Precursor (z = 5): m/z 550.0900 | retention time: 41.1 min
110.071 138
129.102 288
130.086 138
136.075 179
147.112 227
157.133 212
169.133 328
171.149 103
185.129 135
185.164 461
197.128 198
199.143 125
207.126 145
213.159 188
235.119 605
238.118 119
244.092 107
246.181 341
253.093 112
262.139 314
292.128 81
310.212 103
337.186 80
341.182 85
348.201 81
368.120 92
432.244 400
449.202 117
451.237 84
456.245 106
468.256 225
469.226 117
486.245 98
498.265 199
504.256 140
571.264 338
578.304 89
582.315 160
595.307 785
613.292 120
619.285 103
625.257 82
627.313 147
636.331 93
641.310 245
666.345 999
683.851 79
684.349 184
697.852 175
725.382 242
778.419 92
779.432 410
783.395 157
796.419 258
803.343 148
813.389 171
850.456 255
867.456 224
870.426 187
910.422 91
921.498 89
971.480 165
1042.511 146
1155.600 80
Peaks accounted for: 246.181 (y2), 129.102 (y1-H2O), 796.419 (b14^2), 147.112 (y1), 498.265 (y4), 870.426 (y8), 971.480 (y9), 783.395 (y7), 1042.511 (y10), 110.071 (H immonium), 130.086 (y1-NH3), 613.292 (y5), 486.245 (y9^2), 578.304 (y11^2), 451.237 (y13^3), 1155.600 (y11)
Match: [Acetyl]-GVVNC[Carbamidomethyl]LEPHPHLPVLATSGLDHDVK
Reliability: 0.90
Other possibilities: none in contention
Mods: acetylation on the N-terminus and carbamidomethylation on C5; Monoisotopic mass: 2745.3908 Da; Precursor mass error: +8.3 ppm; Bond coverage: 10 of 24; Species: Homo sapiens; Observed mass: 2745.414 Da

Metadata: The sample was taken from Homo sapiens. Acquired with HCD fragmentation.